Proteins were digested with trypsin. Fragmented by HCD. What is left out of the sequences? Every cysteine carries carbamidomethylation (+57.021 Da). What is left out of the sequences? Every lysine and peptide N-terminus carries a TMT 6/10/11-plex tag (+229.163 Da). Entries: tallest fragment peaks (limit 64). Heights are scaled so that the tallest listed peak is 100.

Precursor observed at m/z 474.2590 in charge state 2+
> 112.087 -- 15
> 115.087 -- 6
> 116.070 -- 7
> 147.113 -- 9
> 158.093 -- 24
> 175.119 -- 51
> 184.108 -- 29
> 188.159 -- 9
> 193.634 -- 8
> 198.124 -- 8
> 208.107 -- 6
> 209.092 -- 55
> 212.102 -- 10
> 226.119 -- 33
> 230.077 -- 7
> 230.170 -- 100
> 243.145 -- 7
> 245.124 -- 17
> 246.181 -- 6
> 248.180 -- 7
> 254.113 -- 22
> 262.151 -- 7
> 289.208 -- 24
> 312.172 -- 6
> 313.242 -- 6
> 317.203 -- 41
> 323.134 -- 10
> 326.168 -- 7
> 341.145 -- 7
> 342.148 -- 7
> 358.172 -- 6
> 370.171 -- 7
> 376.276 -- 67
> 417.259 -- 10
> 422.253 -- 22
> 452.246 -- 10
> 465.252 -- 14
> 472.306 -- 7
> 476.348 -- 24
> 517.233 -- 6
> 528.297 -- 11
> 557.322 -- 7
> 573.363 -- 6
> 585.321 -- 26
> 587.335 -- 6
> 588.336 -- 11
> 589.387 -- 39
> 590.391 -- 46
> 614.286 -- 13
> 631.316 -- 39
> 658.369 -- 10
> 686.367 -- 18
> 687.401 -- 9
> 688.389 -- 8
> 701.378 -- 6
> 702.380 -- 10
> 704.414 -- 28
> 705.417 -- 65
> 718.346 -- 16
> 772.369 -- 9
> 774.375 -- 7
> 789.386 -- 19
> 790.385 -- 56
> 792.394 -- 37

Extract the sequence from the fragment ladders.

Neutral precursor mass: 946.503 Da, from m/z 474.2590 at charge 2+.

y ladder as read from the C-terminus, with water plus a proton (19.018) as the base:
y1 175.119: +156.101 = R
y2 262.151: +87.032 = S
y ion 631.316: +369.165 = an unread stretch
Last y ion to whole peptide (MH+): 316.19 = S with the terminal +229.16

With a proton (1.007) as the starting point, the b ladder from the N-terminus reads:
b1 317.203: +316.196 = S with the terminal +229.16
b3 528.297: +211.094 = a gap (could be N + P, in either order)
b4 585.321: +57.024 = G
b5 686.367: +101.046 = T
Difference between MH+ less water and the last b ion: 243.13 = a gap (could be R + S, in either order)

Result: S<211.094>GTSR, incomplete where a mass is shown.

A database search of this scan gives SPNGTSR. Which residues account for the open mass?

211.094: PN, 211.096 by calculation
Total: 946.503 Da calculated, 946.503 Da from the precursor.

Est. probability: 0.98
Peaks accounted for:
R-NH3 immonium 112.087
y1-NH3 158.093
y1 175.119
cleaved tag 230.170
y2-NH3 245.124
y2 262.151
a1 289.208
b1 317.203
internal PNGT 370.171
prec-H2O++ 465.252
y5-NH3 517.233
b3 528.297
a4 557.322
b4 585.321
y6-NH3 614.286
y6 631.316
a5 658.369
b5 686.367